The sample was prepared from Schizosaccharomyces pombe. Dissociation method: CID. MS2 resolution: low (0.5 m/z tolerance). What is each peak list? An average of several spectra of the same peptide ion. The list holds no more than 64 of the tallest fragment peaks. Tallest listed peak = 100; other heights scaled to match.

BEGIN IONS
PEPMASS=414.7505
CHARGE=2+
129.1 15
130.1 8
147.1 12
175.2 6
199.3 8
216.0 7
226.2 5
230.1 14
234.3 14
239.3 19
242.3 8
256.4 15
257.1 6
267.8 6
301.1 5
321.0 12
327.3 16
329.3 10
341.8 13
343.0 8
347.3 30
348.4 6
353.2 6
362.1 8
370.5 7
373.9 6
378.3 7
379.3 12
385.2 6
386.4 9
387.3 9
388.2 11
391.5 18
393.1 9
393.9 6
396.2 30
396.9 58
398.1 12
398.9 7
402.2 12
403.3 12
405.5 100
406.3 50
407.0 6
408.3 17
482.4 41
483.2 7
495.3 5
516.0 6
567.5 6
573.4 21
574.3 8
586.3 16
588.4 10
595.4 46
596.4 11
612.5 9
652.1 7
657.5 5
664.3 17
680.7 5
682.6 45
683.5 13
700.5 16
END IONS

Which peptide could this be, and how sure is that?
VRPELSK (prob. 95%)

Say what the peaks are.
y1 = 147.1, y2 = 234.3, b2-NH3 = 239.3, b2 = 256.4, y3-H2O = 329.3, y3 = 347.3, b3 = 353.2, precursor-H2O²⁺ = 405.5, b4 = 482.4, b4 isotope = 483.2, a5 = 567.5, y5 = 573.4, y5 isotope = 574.3, b5 = 595.4, b5 isotope = 596.4, b6 = 682.6, b6 isotope = 683.5

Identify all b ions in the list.
b2, b3, b4, b5 and b6.

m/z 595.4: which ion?
m/z 595.4 is b5: the first 5 residues (VRPEL), charge 1+.

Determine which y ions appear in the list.
y1, y2, y3 and y5.